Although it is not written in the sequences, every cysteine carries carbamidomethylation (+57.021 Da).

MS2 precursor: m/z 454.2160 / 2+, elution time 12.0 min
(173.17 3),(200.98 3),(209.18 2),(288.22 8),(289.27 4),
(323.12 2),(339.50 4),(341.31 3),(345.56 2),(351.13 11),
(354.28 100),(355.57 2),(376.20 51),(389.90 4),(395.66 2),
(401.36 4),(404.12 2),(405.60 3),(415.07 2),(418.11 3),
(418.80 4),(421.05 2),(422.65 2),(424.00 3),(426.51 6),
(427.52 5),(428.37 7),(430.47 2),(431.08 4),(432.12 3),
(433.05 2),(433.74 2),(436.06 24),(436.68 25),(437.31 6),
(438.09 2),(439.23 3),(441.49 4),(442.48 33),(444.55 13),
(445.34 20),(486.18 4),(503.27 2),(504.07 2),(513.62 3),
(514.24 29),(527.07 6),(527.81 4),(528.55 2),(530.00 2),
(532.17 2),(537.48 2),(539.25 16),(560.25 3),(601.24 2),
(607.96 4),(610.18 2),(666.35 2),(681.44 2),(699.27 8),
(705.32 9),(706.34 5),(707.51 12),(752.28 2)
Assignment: EAPAYSNR (prob. 99%)
Molecular formula: C38H58N12O14
Theoretical neutral mass: 906.4195 Da
Bonds covered: 3 of 7
Protein match: SH3 and multiple ankyrin repeat domains protein 2 (Shank2, Q80Z38)
Neutral mass: 906.417 Da
Order taken from the database: E1-A2, P3-A4, S6-R8
Assigned peaks: {"173.17": "a2", "200.98": "b2", "351.13": "b4-18", "354.28": "y6^2", "376.20": "y3", "445.34": "prec-18^2", "514.24": "b5-18", "532.17": "b5", "539.25": "y4", "705.32": "a7", "707.51": "y6"}

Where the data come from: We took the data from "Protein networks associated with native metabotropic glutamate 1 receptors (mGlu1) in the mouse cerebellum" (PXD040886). Species: Mus musculus. Enzymatic digestion was performed using trypsin. Tandem mass spectra were obtained on LTQ Orbitrap by means of CID fragmentation. Fragment tolerance: 0.5 m/z.